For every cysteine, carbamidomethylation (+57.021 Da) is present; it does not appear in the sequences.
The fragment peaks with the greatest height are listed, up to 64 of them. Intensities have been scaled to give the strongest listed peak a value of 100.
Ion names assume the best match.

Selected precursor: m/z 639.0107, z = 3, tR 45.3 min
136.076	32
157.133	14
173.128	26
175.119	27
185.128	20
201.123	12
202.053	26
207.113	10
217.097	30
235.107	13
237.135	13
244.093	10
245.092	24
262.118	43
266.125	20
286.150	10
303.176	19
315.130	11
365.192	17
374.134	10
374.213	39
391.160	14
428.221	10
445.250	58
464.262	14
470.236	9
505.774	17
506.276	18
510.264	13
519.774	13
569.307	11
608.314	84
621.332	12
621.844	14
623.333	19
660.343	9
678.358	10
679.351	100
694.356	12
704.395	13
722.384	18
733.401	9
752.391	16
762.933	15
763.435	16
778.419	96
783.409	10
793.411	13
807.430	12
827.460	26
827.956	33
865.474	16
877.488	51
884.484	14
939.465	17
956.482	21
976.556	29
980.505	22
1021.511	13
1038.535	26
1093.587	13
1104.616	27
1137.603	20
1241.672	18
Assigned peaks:
- y1, 175.119
- y3, 303.176
- y4, 374.213
- y5, 445.250
- y6, 608.314
- y7, 679.351
- y8, 778.419
- y9, 877.488
- y10, 976.556
- y11, 1104.616
- y12, 1241.672
- y15^2+, 762.933
- y16^2+, 827.460
- y17^2+, 884.484
- b2, 262.118
- b3, 391.160
- b8, 939.465
- b8^2+, 470.236
- b9, 1038.535
- b9^2+, 519.774
- b10, 1137.603
- b10^2+, 569.307
- y3-NH3, 286.150
- y5-NH3, 428.221
- b2-NH3, 245.092
- b3-NH3, 374.134
- b9-NH3, 1021.511
- int AL-CO, 157.133
- int AL, 185.128
- int AY-CO, 207.113
- int AY, 235.107
- int VH, 237.135
- int NE, 244.093
- int HQ, 266.125
- int NEA, 315.130
- int VHQ, 365.192
- int VHQV, 464.262
- imm. Y, 136.076
- y15^2+ isotope, 763.435
- y16^2+ isotope, 827.956
Plausible peptides:
1. FNEALVHQVVVAYAAGAR | near certain, 99%
Explained intensity: 73%; Precursor neutral mass: 1914.010 Da; Cleavage: one end was not made by the enzyme; Stretches of unproven order: A4-V6, G16-A17

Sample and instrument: Conditions of this sample: method: data-dependent acquisition. The digest was prepared with trypsin. MS/MS fragmentation: HCD.